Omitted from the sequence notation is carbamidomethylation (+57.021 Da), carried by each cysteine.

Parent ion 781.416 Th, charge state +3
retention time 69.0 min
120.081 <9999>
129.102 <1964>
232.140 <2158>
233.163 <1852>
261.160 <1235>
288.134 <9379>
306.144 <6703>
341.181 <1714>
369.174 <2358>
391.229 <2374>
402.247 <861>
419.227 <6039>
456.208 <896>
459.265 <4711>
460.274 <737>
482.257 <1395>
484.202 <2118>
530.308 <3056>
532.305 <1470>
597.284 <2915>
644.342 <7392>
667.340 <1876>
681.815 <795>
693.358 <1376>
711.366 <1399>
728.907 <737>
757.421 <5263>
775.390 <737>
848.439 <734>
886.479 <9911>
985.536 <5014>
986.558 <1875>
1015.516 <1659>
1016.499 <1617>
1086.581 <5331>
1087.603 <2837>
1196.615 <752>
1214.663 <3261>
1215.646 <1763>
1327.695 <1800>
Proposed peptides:
  GTFIIDPDGVIQTVEINAGGIGR	0.99
Chemical formula: C103H168N28O34
Bonds covered: 15 of 22
From protein: Alkyl hydroperoxide reductase C (ahpC, P80239)
Residues: 121-143
Species: Bacillus subtilis
Peak assignments:
| m/z | ion |
|---|---|
| 120.081 | F immonium |
| 232.140 | y2+ |
| 233.163 | FI-CO internal |
| 261.160 | FI internal |
| 288.134 | b3-H2O+ |
| 306.144 | b3+ |
| 369.174 | PDGV internal |
| 402.247 | y4+ |
| 419.227 | b4+ |
| 459.265 | y5+ |
| 482.257 | PDGVI internal |
| 530.308 | y6+ |
| 532.305 | b5+ |
| 644.342 | y7+ |
| 757.421 | y8+ |
| 848.439 | y17++ |
| 886.479 | y9+ |
| 985.536 | y10+ |
| 1015.516 | b10+ |
| 1086.581 | y11+ |
| 1196.615 | y12-H2O+ |
| 1214.663 | y12+ |

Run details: This one is from Bacillus subtilis. Experimental condition: strain: NCIB3610. Proteins were subjected to digestion with trypsin. Instrument = Q Exactive.